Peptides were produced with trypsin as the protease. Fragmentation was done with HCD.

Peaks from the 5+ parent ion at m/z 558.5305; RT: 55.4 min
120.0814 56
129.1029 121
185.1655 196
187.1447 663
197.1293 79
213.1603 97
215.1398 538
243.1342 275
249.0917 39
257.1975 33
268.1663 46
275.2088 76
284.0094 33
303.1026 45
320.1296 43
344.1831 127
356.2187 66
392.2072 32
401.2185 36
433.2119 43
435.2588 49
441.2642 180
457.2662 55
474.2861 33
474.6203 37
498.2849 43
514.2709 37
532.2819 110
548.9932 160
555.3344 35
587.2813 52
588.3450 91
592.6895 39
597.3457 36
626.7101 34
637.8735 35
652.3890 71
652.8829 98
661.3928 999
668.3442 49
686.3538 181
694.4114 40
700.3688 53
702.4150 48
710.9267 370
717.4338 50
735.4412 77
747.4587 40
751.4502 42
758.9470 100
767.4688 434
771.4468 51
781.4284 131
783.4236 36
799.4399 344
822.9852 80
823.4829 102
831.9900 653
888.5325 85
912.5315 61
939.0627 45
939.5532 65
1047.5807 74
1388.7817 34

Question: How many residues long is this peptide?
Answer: It contains 25 residues.

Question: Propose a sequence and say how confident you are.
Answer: VLTM(+15.99)APGLITLEIVPFRVAAYNKKK (secure)

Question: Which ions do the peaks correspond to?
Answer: 275.2088 y2; 751.4502 y6; 661.3928 y11^2; 441.2642 y11^3; 710.9267 y12^2; 474.2861 y12^3; 767.4688 y13^2; 831.9900 y14^2; 888.5325 y15^2; 592.6895 y15^3; 939.0627 y16^2; 213.1603 b2; 532.2819 b5; 686.3538 b7; 799.4399 b8; 912.5315 b9; 129.1029 y1-H2O; 257.1975 y2-H2O; 652.8829 y11-NH3^2; 702.4150 y12-NH3^2; 822.9852 y14-H2O^2; 823.4829 y14-NH3^2; 514.2709 b5-H2O; 668.3442 b7-H2O; 735.4412 b8-CH4SO; 781.4284 b8-H2O; 185.1655 a2; 771.4468 a8; 187.1447 internal LT-CO; 197.1293 internal VP; 215.1398 internal LT; 243.1342 internal LE; 249.0917 internal TM(+15.99); 268.1663 internal PGL; 320.1296 internal TM(+15.99)A; 344.1831 internal TLE; 356.2187 internal LEI; 433.2119 internal LTM(+15.99)A; 457.2662 internal ITLE; 120.0814 imm. F; 474.6203 y12^3 M+1

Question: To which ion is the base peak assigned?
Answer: m/z 661.3928 corresponds to y11^2, i.e. the last 11 residues (PFRVAAYNKKK), charge 2+.

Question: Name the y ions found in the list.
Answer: y2, y6, y11, y12, y13, y14, y15 and y16.